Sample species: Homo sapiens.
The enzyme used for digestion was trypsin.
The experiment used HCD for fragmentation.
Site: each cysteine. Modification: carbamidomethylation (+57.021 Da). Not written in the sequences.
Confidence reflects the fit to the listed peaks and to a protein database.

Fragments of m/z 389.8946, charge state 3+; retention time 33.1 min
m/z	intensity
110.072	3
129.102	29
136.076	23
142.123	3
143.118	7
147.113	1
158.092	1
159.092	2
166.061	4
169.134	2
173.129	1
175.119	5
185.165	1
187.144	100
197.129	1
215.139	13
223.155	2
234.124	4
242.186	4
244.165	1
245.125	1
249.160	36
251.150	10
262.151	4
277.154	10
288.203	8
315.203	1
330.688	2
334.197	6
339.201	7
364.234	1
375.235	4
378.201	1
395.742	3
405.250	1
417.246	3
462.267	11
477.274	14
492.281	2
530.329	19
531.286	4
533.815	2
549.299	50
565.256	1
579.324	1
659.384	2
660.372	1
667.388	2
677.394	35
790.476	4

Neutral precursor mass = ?
1166.662 Da = 3 × (m/z − 1.00728).

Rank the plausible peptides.
* TLYLKSSLSR (confidence 0.99)

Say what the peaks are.
y1 175.12, y2 262.15, y3 375.24, y4 462.27, y5 549.30, y6 677.39, y6 2+ 339.20, y7 790.48, y7 2+ 395.74, y8 2+ 477.27, y9 2+ 533.82, b2 215.14, b3 378.20, y1-NH3 158.09, y2-NH3 245.13, y5-H2O 531.29, y6-H2O 659.38, y6-NH3 660.37, y6-NH3 2+ 330.69, b2-H2O 197.13, a2 187.14, int(LK) 242.19, int(LY-CO) 249.16, int(LY) 277.15, int(YLK) 405.25, int(YLKS) 492.28, imm(Y) 136.08

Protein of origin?
Volume-regulated anion channel subunit LRRC8B (LRRC8B, Q6P9F7), residues 542 to 551.

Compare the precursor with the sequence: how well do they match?
Taking 389.8959 as the calculated m/z, the error equals -3.4 ppm.